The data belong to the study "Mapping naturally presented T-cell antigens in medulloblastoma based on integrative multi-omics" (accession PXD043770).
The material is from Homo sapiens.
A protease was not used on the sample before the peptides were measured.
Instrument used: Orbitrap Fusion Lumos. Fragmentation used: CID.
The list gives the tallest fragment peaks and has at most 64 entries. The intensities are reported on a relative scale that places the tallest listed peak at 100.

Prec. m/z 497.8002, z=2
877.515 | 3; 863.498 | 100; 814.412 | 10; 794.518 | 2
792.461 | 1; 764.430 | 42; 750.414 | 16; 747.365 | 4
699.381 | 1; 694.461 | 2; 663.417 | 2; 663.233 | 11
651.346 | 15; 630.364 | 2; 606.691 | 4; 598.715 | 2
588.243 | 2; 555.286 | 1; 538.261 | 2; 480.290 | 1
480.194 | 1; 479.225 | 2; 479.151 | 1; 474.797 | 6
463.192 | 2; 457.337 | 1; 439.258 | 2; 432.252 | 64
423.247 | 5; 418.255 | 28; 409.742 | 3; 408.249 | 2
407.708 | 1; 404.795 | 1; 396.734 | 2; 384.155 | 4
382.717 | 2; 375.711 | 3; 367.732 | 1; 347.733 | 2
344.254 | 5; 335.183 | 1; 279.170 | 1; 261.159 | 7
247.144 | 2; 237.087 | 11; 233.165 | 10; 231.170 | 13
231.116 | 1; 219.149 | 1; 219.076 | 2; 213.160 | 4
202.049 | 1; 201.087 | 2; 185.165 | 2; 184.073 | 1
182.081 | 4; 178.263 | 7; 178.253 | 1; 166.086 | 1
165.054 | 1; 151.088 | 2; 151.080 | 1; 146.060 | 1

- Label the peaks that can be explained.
  231.17 = y2 +VL; 344.25 = y3 +L; 457.34 = y4 +I; 794.52 = y7 +SHI; 201.09 = b2 +AE; 538.26 = b5 +SHI; 651.35 = b6 +I; 764.43 = b7 +L; 382.72 = b7²⁺; 863.50 = b8 +V; 432.25 = b8²⁺; 213.16 = y2-H2O; 423.25 = b8-H2O²⁺

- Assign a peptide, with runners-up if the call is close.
  AESHIILVL
Estimated probability: 0.98
Also possible: n/a

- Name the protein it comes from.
  Dolichyl-diphosphooligosaccharide--protein glycosyltransferase subunit TUSC3 (TUSC3, Q13454), residues 279 to 287.

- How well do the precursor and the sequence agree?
  0.0 ppm, based on a calculated m/z of 497.8002.

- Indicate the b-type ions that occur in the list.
  b2, b5, b6, b7 and b8.